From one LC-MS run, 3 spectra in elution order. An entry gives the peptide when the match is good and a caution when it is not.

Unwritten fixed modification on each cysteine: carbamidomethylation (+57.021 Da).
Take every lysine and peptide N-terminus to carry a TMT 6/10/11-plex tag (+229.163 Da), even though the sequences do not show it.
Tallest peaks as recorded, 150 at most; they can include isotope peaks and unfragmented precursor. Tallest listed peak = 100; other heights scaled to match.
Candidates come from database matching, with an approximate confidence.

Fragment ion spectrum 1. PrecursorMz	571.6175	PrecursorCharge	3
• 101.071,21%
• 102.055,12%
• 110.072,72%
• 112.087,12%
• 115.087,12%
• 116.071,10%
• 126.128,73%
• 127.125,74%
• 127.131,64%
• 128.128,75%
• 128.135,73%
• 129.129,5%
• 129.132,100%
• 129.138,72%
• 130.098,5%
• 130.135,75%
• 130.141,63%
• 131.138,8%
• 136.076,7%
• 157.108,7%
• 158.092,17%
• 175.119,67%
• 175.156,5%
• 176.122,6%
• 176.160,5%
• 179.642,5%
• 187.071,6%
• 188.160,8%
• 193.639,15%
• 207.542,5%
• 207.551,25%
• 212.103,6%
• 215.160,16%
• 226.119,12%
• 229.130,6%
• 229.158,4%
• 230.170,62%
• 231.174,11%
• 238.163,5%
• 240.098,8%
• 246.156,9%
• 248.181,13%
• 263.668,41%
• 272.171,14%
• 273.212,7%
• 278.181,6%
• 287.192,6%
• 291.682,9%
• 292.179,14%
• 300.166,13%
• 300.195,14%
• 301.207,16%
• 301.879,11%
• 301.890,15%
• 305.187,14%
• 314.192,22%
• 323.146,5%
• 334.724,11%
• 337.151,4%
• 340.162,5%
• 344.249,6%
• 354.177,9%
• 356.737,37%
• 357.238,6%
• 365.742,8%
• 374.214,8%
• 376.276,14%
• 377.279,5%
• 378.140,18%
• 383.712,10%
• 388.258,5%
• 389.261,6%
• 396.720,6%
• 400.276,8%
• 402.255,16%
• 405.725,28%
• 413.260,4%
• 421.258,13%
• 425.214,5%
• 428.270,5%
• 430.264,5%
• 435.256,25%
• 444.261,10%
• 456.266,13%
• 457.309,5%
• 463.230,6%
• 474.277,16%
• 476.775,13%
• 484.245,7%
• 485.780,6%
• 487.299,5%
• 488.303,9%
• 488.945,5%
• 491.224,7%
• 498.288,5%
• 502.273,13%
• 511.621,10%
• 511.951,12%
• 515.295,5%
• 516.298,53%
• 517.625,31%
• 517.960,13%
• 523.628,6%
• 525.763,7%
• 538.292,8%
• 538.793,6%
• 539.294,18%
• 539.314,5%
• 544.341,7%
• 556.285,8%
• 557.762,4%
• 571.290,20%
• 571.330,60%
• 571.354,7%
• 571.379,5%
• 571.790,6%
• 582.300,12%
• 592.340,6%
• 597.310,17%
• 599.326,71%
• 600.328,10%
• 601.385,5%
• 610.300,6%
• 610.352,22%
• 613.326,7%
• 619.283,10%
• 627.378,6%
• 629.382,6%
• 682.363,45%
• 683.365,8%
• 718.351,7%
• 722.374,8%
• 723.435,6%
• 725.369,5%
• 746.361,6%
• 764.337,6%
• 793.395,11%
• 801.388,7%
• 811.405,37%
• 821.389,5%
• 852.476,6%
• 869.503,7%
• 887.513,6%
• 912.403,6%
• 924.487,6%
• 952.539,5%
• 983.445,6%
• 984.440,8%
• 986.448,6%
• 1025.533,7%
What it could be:
1. RAS[Phospho]TIEM[Oxidation]PQQAR (prob. 75%)
2. RAST[Phospho]IEM[Oxidation]PQQAR (prob. 25%)
Source protein: Phospholamban (Pln, P61014)
Protein positions: 14-25
Ions assigned, assuming the first:
imm Q 101.071
imm E 102.055
imm R-NH3 112.087
reporter 126.128
reporter 127.125
reporter 127.131
reporter 128.128
reporter 128.135
reporter 129.129
reporter 129.132
reporter 129.138
reporter 130.135
reporter 130.141
reporter 131.138
y1-H2O 157.108
y1-NH3 158.092
y1 175.119
y1 M+1 176.122
b1²⁺ 193.639
y2-NH3 229.130
b2²⁺ 229.158
intact tag 230.170
intact tag M+1 231.174
y2 246.156
b3-H3PO4²⁺ 263.668
y5²⁺ 300.166
b4-H3PO4²⁺ 314.192
b4-H2O²⁺ 354.177
y3 374.214
internal PQQA 425.214
b6-H3PO4²⁺ 435.256
b2 457.309
b6²⁺ 484.245
y4 502.273
b7²⁺ 557.762
y5-NH3 582.300
y5 599.326
y5 M+1 600.328
b4-H3PO4 627.378
y6-CH4SO 682.363
y6-CH4SO M+1 683.365
y6 746.361
y7-CH4SO 811.405
b6-H3PO4 869.503
y8-CH4SO 924.487
y9-CH4SO 1025.533

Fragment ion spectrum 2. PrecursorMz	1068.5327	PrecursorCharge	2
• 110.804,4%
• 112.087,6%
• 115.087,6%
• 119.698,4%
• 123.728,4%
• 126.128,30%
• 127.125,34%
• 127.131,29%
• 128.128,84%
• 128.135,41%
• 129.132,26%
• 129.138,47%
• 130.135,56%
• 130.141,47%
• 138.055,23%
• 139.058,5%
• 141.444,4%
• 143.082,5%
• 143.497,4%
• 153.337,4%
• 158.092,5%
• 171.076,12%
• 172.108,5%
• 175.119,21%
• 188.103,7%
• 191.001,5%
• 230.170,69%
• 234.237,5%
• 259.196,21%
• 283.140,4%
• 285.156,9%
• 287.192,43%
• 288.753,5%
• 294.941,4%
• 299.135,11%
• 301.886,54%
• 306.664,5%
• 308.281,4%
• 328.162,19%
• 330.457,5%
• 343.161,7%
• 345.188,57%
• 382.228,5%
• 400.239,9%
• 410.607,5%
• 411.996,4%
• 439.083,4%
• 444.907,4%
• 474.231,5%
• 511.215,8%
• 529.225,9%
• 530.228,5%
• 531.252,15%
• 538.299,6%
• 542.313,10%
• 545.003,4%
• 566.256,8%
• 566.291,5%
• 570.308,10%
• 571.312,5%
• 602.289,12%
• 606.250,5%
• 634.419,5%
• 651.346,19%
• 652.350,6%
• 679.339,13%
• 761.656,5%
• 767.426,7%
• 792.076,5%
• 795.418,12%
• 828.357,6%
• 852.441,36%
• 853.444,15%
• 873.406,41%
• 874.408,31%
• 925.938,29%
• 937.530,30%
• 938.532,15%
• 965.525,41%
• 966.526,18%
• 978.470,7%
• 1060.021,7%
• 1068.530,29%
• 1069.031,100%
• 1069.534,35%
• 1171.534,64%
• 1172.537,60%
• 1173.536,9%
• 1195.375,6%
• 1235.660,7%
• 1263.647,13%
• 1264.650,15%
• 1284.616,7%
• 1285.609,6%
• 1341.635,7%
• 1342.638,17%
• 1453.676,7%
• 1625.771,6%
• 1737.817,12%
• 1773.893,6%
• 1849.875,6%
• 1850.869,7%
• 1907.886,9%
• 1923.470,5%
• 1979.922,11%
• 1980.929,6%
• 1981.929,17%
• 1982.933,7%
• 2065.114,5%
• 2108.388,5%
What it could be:
1. GP[Oxidation]P[Oxidation]GPQGLP[Oxidation]GQP[Oxidation]GTAGEP[Oxidation]GR (prob. 75%)
Ions assigned:
imm R-NH3 112.087
reporter 126.128
reporter 127.125
reporter 127.131
reporter 128.128
reporter 128.135
reporter 129.132
reporter 129.138
reporter 130.135
reporter 130.141
internal P[Oxidation]G-CO 143.082
y1-NH3 158.092
internal P[Oxidation]G 171.076
y1 175.119
intact tag 230.170
a1 259.196
internal GPQ 283.140
b1 287.192
internal P[Oxidation]GQ 299.135
y3-NH3 328.162
internal P[Oxidation]GTA 343.161
y3 345.188
b2-H2O 382.228
b2 400.239
y4 474.231
internal P[Oxidation]GTAGE 529.225
internal P[Oxidation]GTAGE M+1 530.228
y5 531.252
a4 542.313
internal P[Oxidation]P[Oxidation]GPQG 566.256
internal P[Oxidation]GPQGL 566.291
b4 570.308
b4 M+1 571.312
y6 602.289
a6 767.426
b6 795.418
b7 852.441
b7 M+1 853.444
y9 873.406
y9 M+1 874.408
a8 937.530
a8 M+1 938.532
b8 965.525
b8 M+1 966.526
p-NH3²⁺ 1060.021
p²⁺ 1068.530
y12 1171.534
y12 M+1 1172.537
y12 M+2 1173.536
a11 1235.660
b11 1263.647
b11 M+1 1264.650
y13 1284.616
y13 M+1 1285.609
y14 1341.635
y19 1849.875
y19 M+1 1850.869

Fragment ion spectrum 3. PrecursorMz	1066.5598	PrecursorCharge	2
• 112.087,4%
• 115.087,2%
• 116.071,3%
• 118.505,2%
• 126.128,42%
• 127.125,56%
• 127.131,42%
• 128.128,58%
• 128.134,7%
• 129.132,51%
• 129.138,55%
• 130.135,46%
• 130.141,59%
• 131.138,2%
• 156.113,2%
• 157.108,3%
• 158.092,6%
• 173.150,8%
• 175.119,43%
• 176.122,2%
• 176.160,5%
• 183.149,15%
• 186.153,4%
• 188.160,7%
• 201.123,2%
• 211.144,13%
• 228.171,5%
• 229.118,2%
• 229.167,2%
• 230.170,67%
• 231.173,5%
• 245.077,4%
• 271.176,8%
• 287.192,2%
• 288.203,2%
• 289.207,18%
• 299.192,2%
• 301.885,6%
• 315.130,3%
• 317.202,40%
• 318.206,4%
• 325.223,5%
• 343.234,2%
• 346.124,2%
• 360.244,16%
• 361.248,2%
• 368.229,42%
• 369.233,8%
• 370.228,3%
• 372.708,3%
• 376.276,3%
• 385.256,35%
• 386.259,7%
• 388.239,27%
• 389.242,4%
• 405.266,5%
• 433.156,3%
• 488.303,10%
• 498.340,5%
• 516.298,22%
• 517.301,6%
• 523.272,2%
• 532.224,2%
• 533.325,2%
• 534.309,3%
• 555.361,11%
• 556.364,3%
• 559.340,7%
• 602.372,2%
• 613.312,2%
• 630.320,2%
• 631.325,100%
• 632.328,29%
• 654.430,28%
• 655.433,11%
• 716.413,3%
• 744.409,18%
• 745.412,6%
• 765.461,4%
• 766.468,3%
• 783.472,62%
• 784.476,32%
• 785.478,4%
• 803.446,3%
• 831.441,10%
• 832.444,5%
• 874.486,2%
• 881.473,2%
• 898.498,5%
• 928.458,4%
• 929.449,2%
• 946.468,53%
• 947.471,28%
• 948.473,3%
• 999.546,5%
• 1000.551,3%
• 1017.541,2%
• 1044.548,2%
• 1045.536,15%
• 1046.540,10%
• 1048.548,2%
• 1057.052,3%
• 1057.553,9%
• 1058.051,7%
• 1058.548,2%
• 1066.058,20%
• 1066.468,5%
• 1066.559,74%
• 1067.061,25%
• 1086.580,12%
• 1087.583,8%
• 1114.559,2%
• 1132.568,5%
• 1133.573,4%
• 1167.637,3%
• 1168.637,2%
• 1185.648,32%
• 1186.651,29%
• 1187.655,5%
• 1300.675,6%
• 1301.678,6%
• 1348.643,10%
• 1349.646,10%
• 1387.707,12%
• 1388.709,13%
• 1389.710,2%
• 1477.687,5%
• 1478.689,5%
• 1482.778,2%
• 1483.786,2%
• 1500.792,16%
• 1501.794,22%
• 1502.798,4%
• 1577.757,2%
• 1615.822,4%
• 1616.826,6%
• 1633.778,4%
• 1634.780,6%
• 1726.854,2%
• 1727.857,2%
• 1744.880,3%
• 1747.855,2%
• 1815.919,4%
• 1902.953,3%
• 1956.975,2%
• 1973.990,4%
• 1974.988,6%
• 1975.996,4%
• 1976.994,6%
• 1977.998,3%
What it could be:
1. SAQDLSDVSTDEVGIPLR with an M+1 precursor (prob. 99%)
Formula: C87[13C]4H152N23[15N]O34
Source protein: Sorbin and SH3 domain-containing protein 1 (Sorbs1, Q62417)
Protein positions: 204-221
Ions assigned:
imm R-NH3 112.087
reporter 126.128
reporter 127.125
reporter 127.131
reporter 128.128
reporter 128.134
reporter 129.132
reporter 129.138
reporter 130.135
reporter 130.141
reporter 131.138
y1-H2O 157.108
y1-NH3 158.092
y1 175.119
y1 M+1 176.122
internal IP-CO 183.149
internal LS 201.123
internal IP 211.144
internal DL 229.118
intact tag 230.170
intact tag M+1 231.173
internal DE 245.077
y2-NH3 271.176
y2 288.203
a1 289.207
internal AQD 315.130
b1 317.202
b1 M+1 318.206
internal TDE 346.124
a2 360.244
a2 M+1 361.248
y3-NH3 368.229
y3-NH3 M+1 369.233
b2-H2O 370.228
y3 385.256
y3 M+1 386.259
b2 388.239
b2 M+1 389.242
internal STDE 433.156
a3 488.303
y4 498.340
b3 516.298
b3 M+1 517.301
y5 555.361
y5 M+1 556.364
b4-H2O 613.312
b4 631.325
b4 M+1 632.328
y6 654.430
y6 M+1 655.433
a5 716.413
b5 744.409
b5 M+1 745.412
y7-H2O 765.461
y7-H2O M+1 766.468
y7 783.472
y7 M+1 784.476
y7 M+2 785.478
a6 803.446
b6 831.441
b6 M+1 832.444
y8-NH3 881.473
y8 898.498
b7-H2O 928.458
b7-NH3 929.449
b7 946.468
b7 M+1 947.471
b7 M+2 948.473
y9 999.546
y9 M+1 1000.551
a8 1017.541
b8 1045.536
b8 M+1 1046.540
p-H2O²⁺ 1057.052
p-NH3²⁺ 1057.553
p-NH3²⁺ M+1 1058.051
p-NH3²⁺ M+2 1058.548
p²⁺ 1066.058
p²⁺ M+1 1066.559
p²⁺ M+2 1067.061
y10 1086.580
y10 M+1 1087.583
b9-H2O 1114.559
b9 1132.568
b9 M+1 1133.573
y11-H2O 1167.637
y11-H2O M+1 1168.637
y11 1185.648
y11 M+1 1186.651
y11 M+2 1187.655
y12 1300.675
y12 M+1 1301.678
b11 1348.643
b11 M+1 1349.646
y13 1387.707
y13 M+1 1388.709
y13 M+2 1389.710
b12 1477.687
b12 M+1 1478.689
y14-H2O 1482.778
y14-H2O M+1 1483.786
y14 1500.792
y14 M+1 1501.794
y14 M+2 1502.798
y15 1615.822
y15 M+1 1616.826
b14 1633.778
b14 M+1 1634.780
y16-NH3 1726.854
y16-NH3 M+1 1727.857

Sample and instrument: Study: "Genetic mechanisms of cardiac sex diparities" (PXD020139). Derived from Mus musculus. Sample details: material: heart; mixed conditions: sexes and strains or genotypes in one TMT set; fraction: 3. Proteins were cut into peptides with trypsin. Measured on Q Exactive HF (HCD).